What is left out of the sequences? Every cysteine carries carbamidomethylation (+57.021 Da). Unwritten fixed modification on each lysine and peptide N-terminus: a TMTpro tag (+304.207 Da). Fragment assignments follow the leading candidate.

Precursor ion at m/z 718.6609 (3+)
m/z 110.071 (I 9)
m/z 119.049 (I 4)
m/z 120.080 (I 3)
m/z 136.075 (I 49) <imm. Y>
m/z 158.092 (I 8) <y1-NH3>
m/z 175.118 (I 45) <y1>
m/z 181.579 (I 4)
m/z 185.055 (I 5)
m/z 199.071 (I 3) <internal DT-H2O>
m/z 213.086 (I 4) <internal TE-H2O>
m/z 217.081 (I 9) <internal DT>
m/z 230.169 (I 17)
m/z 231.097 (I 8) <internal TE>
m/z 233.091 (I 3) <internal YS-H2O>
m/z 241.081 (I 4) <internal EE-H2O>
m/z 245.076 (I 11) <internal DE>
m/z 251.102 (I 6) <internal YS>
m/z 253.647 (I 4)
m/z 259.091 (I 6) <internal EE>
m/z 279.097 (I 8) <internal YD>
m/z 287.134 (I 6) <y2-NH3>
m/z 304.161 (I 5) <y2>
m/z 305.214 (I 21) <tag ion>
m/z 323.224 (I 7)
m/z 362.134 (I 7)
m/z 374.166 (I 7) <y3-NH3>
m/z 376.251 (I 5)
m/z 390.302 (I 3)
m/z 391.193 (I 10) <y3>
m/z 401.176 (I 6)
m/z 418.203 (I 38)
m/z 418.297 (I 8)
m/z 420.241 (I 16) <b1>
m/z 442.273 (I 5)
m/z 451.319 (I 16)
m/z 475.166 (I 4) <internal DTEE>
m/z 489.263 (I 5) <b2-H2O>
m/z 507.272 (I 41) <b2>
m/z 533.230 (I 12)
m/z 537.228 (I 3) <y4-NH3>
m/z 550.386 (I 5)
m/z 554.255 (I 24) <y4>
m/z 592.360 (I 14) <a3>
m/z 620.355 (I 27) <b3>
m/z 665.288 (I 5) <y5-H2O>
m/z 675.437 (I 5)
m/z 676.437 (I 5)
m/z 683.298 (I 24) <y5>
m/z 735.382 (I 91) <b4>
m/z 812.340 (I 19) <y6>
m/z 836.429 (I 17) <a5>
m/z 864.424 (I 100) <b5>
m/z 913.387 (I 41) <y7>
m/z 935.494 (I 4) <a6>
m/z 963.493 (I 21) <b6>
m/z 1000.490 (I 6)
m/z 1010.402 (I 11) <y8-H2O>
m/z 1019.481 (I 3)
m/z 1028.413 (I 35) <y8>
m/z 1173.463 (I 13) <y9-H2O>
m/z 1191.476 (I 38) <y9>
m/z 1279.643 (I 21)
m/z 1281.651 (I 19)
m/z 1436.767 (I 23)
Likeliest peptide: DSIDEVYDTEEYSER
P(correct): 99%
Runners-up: n/a
Molecular formula: C85[13C]7H137N19[15N]2O38 | Theoretical neutral mass: 2152.9609 Da | Error: -0.0 ppm | Matched intensity: 76% | Protein match: CD109 antigen (Cd109, Q8R422) | Position in protein: 651-665

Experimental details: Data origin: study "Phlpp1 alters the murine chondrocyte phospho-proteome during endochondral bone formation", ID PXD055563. The analysed material came from Mus musculus. Sample conditions: material: chondrocytes; extract: total protein (unenriched); fraction: 11. Enzymatic digestion was performed using trypsin. MS used: Orbitrap Fusion Lumos.